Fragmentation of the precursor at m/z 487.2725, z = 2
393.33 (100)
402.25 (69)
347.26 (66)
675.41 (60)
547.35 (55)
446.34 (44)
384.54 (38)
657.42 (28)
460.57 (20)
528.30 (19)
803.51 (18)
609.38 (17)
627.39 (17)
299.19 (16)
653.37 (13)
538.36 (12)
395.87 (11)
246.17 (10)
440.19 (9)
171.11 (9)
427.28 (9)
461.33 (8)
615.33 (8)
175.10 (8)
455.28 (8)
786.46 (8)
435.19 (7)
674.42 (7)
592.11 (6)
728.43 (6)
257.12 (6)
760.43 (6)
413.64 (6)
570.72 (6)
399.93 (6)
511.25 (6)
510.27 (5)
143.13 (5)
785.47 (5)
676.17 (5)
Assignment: GLQQTVTAR
Certainty: secure
Other contenders: none close
Theoretical neutral mass: 972.5352 Da
Precursor mass error: -4.9 ppm
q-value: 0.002
Termini: one end was not made by the enzyme
Fragment assignments: y1 = 175.10; y2 = 246.17; y3 = 347.26; y4 = 446.34; y5 = 547.35; y6 = 675.41; y7 = 803.51; y7^2 = 402.25; b2 = 171.11; b3 = 299.19; b4 = 427.28; b5 = 528.30; b6 = 627.39; b7 = 728.43; y6-H2O = 657.42; y7-H2O = 785.47; y7-NH3 = 786.46; y7-H2O^2 = 393.33; b5-H2O = 510.27; b5-NH3 = 511.25; b6-H2O = 609.38; a2 = 143.13

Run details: Species listed for the study: Mus musculus and Rattus norvegicus. Sample conditions: material: brain membrane fraction; treatment: affinity purification with anti-PTPRS; method: Orbitrap Elite, CID top10. enzyme=trypsin. The fragments were produced by CID. Fragment tolerance: 0.5 m/z.